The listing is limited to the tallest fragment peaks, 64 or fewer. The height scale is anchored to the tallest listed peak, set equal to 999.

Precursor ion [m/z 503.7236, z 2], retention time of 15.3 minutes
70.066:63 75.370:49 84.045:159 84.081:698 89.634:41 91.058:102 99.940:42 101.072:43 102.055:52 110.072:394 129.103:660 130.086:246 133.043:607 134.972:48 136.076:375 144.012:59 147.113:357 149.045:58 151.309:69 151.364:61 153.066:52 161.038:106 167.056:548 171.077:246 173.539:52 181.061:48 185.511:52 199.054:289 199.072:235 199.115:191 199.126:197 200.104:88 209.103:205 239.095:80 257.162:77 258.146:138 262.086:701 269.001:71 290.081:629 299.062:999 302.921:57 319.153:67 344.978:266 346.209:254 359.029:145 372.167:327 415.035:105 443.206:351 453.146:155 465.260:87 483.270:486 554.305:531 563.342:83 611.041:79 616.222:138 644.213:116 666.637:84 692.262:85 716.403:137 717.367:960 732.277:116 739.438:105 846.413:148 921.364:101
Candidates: {"C[+57.0215]EYAHAQK": "99%"}
Molecular formula: C42H63N13O14S; Monoisotopic mass: 1005.4338 Da; Mass error: -1.2 ppm; Explained intensity: 62%; Cleavages seen: 7 of 7; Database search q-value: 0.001; From protein: Class II fructose-1,6-bisphosphate aldolase (fba, A0A0B7GVL6); Residues: 132-139; Observed mass: 1005.433 Da; Order taken from the database: none
Labelled peaks: 84.045 -> immonium E-H2O, 84.081 -> immonium K-NH3, 101.072 -> immonium Q, 102.055 -> immonium E, 110.072 -> immonium H, 129.103 -> y1-H2O, 130.086 -> y1-NH3, 133.043 -> a1, 136.076 -> immonium Y, 147.113 -> y1, 200.104 -> int(AQ), 209.103 -> int(AH), 257.162 -> y2-H2O, 258.146 -> y2-NH3, 262.086 -> a2, 290.081 -> b2, 346.209 -> y3, 372.167 -> int(YAH), 443.206 -> int(YAHA), 453.146 -> b3, 465.260 -> y4-H2O, 483.270 -> y4, 554.305 -> y5, 717.367 -> y6, 732.277 -> b6, 846.413 -> y7

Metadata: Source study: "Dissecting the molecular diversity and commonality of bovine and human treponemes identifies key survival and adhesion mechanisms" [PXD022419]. Conditions of this sample: organism: Treponema phagedenis; material: cell pellet. Protein cleavage by trypsin. The instrument was Q Exactive.